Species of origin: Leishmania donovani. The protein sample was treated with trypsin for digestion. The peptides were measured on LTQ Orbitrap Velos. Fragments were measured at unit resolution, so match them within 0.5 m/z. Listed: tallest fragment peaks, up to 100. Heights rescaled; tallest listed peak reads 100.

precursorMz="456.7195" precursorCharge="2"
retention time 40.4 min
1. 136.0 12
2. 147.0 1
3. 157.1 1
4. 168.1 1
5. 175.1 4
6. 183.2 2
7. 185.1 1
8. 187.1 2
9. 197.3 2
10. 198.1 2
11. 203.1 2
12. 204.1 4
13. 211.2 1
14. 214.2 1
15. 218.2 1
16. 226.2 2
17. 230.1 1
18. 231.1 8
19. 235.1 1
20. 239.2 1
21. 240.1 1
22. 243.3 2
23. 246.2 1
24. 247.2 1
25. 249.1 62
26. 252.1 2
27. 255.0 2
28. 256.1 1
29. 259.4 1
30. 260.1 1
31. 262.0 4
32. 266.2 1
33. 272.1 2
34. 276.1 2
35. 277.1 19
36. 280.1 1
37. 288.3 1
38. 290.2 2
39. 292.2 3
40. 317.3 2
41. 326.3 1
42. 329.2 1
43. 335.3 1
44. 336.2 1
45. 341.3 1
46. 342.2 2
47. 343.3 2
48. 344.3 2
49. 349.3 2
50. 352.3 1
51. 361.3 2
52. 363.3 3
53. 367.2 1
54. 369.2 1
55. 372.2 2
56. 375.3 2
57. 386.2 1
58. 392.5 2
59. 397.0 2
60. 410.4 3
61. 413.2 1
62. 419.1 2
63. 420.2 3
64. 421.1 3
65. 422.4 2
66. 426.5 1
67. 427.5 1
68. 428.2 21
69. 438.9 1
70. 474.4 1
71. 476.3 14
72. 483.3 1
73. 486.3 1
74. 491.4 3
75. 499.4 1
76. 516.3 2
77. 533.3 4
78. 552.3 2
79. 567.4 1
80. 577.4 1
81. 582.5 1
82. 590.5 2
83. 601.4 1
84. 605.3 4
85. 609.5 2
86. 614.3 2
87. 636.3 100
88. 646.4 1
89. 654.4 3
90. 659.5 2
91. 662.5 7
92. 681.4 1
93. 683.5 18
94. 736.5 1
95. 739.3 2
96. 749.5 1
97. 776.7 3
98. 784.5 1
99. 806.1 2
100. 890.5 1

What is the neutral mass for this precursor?
By the relation M = (m/z − 1.00728) × 2, M is 911.424 Da.

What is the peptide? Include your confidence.
YIC[+57.0215]DVSR
Probability: 99%

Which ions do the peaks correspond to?
175.1	y1
249.1	a2
262.0	y2
277.1	b2
361.3	y3
375.3	y6^2
476.3	y4
552.3	b4
636.3	y5

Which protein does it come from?
arginine--tRNA ligase (CGC21_30810, A0A3Q8IED7), residues 242 to 248; number of other genes with the same peptide: 1.

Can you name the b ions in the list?
b2 and b4.